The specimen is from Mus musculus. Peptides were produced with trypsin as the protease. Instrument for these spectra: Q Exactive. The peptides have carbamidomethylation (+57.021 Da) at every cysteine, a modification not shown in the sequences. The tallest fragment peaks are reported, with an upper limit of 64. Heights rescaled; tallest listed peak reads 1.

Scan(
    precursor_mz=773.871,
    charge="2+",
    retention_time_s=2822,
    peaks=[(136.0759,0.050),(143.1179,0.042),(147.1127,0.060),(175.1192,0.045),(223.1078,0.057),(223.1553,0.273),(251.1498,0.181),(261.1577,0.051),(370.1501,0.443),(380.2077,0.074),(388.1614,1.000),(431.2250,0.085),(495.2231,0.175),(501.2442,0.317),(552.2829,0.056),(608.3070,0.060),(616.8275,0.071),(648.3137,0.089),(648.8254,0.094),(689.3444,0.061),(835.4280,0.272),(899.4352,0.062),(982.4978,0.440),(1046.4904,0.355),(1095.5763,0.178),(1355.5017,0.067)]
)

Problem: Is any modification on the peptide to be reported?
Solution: Modified: yes (oxidation on M9).

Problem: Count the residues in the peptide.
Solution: Number of residues: 12.

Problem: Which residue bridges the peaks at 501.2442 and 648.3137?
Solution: The separation is 147.0695, consistent with phenylalanine (F) at residue mass 147.0684.

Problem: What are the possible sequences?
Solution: SYHIFYQIM(+15.99)SNK
Confidence in the match: high

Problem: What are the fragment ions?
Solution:
136.0759	Y immonium
147.1127	y(1)
223.1078	a(2)
223.1553	internal HI-CO
251.1498	internal HI
261.1577	y(2)
370.1501	b(3)-H2O
388.1614	b(3)
431.2250	y(4)-CH4SO
495.2231	y(4)
501.2442	b(4)
552.2829	internal IFYQ
608.3070	y(5)
616.8275	y(10)-CH4SO^2+
648.3137	b(5)
648.8254	y(10)^2+
835.4280	y(7)-CH4SO
899.4352	y(7)
982.4978	y(8)-CH4SO
1046.4904	y(8)
1095.5763	y(9)-CH4SO